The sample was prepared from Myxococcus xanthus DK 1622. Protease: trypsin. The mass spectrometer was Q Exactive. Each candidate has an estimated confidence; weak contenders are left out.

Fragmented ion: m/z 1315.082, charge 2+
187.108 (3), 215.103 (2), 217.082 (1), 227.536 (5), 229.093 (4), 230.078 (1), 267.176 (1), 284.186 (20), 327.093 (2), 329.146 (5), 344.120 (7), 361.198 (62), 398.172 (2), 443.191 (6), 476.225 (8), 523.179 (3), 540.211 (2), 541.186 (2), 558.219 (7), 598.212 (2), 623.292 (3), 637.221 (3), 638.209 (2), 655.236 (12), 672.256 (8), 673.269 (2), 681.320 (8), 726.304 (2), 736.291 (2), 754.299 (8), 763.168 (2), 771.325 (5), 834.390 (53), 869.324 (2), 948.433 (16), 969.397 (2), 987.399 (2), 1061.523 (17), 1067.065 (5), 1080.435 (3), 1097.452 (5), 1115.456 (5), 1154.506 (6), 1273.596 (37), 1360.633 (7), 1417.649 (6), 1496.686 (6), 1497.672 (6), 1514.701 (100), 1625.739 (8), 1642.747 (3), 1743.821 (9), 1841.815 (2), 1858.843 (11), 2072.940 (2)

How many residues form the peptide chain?
Residues: 24.

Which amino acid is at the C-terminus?
R, arginine.

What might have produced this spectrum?
DVNNDGGVDTQPGSPDLNPNFDWR, probability 99%

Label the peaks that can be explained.
187.108 a2
215.103 b2
217.082 DT internal
229.093 NN internal
230.078 ND internal
329.146 b3
344.120 NND internal
361.198 y2
443.191 b4
476.225 y3
540.211 b5-H2O
541.186 b5-NH3
558.219 b5
598.212 b6-NH3
623.292 y4
655.236 b7-NH3
672.256 b7
754.299 b8-NH3
771.325 b8
834.390 y6
869.324 b9-NH3
948.433 y7
969.397 b10-H2O
987.399 b10
1061.523 y8
1097.452 b11-H2O
1115.456 b11
1273.596 y10
1360.633 y11
1417.649 y12
1496.686 y13-H2O
1497.672 y13-NH3
1514.701 y13
1625.739 y14-NH3
1642.747 y14
1743.821 y15
1841.815 y16-NH3
1858.843 y16

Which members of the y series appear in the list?
y2, y3, y4, y6, y7, y8, y10, y11, y12, y13, y14, y15 and y16.